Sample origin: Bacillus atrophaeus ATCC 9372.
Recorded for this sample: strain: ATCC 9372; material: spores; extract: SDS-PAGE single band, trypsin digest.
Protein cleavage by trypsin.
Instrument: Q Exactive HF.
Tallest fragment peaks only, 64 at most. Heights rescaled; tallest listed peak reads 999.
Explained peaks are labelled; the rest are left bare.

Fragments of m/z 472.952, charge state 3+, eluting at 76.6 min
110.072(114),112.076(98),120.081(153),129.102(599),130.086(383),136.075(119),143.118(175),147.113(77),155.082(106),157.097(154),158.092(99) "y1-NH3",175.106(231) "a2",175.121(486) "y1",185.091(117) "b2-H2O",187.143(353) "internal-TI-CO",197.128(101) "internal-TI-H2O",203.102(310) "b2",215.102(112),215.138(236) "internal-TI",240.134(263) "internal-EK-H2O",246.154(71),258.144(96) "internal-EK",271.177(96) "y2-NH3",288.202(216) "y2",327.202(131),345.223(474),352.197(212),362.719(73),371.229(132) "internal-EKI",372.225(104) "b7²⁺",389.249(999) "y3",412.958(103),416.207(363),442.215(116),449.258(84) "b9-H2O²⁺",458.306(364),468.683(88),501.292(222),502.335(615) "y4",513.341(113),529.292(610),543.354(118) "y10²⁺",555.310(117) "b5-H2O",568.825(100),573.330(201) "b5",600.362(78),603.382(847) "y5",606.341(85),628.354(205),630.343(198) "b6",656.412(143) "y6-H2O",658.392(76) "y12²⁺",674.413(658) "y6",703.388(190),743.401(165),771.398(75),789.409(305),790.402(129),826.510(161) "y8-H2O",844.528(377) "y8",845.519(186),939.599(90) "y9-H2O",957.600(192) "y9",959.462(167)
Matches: {"TTEKIGIATITIR": "99%"}
PTMs: none
Calculated mass: 1415.8348 Da
Matched intensity: 53%
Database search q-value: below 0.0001
Stretches of unproven order: none